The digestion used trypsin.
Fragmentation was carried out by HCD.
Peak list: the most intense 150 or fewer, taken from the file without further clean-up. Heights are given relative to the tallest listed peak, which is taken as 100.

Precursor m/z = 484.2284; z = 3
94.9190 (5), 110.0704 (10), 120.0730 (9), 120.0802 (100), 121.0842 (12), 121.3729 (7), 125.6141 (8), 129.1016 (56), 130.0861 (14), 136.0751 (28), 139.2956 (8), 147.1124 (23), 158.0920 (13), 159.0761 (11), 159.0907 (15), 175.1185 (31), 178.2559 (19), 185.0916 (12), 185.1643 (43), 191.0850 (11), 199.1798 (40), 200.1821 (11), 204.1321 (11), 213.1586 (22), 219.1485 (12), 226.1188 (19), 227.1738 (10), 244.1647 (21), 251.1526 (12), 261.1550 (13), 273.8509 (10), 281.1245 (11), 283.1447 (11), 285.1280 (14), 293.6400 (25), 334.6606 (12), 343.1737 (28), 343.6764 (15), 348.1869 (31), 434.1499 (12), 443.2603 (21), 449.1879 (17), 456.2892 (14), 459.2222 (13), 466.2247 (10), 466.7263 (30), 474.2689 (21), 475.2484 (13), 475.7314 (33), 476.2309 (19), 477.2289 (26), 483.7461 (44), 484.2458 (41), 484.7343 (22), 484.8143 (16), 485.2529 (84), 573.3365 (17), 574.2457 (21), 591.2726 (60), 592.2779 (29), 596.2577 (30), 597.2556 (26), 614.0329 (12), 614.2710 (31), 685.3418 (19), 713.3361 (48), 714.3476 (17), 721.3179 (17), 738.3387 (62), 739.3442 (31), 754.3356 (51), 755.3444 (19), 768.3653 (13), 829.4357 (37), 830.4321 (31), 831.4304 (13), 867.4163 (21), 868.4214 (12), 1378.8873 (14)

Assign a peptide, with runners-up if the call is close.
1) NQHSFVFNESNK: 99%

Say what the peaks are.
120.0802  immonium F
738.3387  y6
591.2726  y5
129.1016  y1-H2O
713.3361  b6
739.3442  y6 iso1
614.2710  b5
348.1869  y3
596.2577  b5-H2O
592.2779  y5 iso1
477.2289  y4
147.1124  y1
574.2457  y5-NH3
685.3418  a6
721.3179  y6-NH3
449.1879  b4-H2O
130.0861  y1-NH3
261.1550  y2
459.2222  y4-H2O
121.0842  immonium F iso1
110.0704  immonium H